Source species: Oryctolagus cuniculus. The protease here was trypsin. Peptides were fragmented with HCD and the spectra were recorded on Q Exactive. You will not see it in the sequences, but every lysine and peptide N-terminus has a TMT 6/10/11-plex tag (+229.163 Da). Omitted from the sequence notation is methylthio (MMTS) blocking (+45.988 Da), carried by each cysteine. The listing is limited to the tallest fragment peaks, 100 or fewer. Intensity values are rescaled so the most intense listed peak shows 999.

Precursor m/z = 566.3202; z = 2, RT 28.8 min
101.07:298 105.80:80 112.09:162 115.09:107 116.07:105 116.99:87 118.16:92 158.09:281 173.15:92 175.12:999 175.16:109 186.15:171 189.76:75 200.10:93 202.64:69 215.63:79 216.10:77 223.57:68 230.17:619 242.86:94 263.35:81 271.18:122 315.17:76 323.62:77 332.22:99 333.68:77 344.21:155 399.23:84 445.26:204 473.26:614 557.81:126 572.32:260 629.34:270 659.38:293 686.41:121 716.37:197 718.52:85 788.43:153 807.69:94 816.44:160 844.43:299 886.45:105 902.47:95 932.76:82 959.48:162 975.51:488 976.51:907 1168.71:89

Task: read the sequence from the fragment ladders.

Precursor (2+) at m/z 566.3202: neutral mass 1130.626 Da.

From the C-terminus, the y series, with water plus one proton (19.018) as its origin:
y1 175.12: +156.10 = R
y? 659.38: +484.26 = an unread stretch
y? 788.43: +129.05 = E
Step from the last y ion to MH+: 343.20 = N with the terminal +229.16

Start at 1.007 (a proton) and follow the b series from the N-terminus:
b1 344.21: +343.20 = N with the terminal +229.16
b2 473.26: +129.05 = E
b3 572.32: +99.06 = V
b4 629.34: +57.02 = G
b5 716.37: +87.03 = S
b6 844.43: +128.06 = Q
What is left from the last b ion to MH+ less water: 269.19 = a gap consistent with L/I + R

b 844.43 plus y 175.12 differs from the neutral mass plus two protons by 113.09 = L/I

The spectrum matches NEVGSQLR, whose calculated mass is 1130.625 Da. Note that the steps do not separate L from I.

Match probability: 0.99
Assignments:
175.12	y1
230.17	whole tag
473.26	b2
844.43	b6
101.07	imm Q
659.38	y6
158.09	y1-NH3
629.34	b4
572.32	b3
445.26	a2
716.37	b5
112.09	imm R-NH3
816.44	a6
344.21	b1
788.43	y7
557.81	precursor-NH3^2
271.18	y2-NH3
399.23	y3-NH3
216.10	int(SQ)